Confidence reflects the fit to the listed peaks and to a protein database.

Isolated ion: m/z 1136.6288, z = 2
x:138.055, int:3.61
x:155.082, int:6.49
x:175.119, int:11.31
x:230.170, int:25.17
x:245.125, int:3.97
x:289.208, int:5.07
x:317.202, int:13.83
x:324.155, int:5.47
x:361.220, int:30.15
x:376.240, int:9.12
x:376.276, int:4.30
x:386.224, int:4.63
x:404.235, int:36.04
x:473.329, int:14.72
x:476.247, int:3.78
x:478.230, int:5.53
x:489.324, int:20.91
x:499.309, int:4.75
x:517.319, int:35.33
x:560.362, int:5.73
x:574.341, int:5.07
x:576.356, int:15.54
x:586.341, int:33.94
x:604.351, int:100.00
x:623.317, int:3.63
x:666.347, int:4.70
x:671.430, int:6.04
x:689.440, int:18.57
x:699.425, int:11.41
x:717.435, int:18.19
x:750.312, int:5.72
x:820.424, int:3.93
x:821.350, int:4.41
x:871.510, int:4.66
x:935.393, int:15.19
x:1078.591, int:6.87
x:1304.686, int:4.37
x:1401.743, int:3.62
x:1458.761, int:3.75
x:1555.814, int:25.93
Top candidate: [TMT6plex]-SSISIPGPPETLQIFDVSR
Estimated probability: 99%
Modified residues: a TMT 6/10/11-plex tag on the N-terminus
Elemental formula: C99[13C]4H167N24[15N]O32
Precursor error: +5.1 ppm
Explained intensity: 87%
Residues whose order the peaks leave open: P9-E10, T11-I14, V17-S18
What each peak is: internal PG = 155.082, y1 = 175.119, tag ion = 230.170, y2-17 = 245.125, a1 = 289.208, b1 = 317.202, internal PPE = 324.155, y3 = 361.220, a2 = 376.240, b2-18 = 386.224, b2 = 404.235, y4 = 476.247, internal PGPPE = 478.230, a3 = 489.324, b3-18 = 499.309, b3 = 517.319, a4 = 576.356, b4-18 = 586.341, b4 = 604.351, y5 = 623.317, internal PPETLQ = 666.347, a5 = 689.440, b5-18 = 699.425, b5 = 717.435, b7 = 871.510, y9 = 1078.591, y11 = 1304.686, y12 = 1401.743, y13 = 1458.761, y14 = 1555.814

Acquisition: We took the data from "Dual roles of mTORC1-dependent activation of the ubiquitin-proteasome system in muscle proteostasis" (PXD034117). The sample material stems from Mus musculus. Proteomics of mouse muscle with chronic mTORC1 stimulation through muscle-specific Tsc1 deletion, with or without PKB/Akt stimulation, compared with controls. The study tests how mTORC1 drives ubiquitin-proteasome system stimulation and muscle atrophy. Sample conditions: material: skeletal muscle. Proteins were digested with trypsin. Instrument: Q Exactive HF.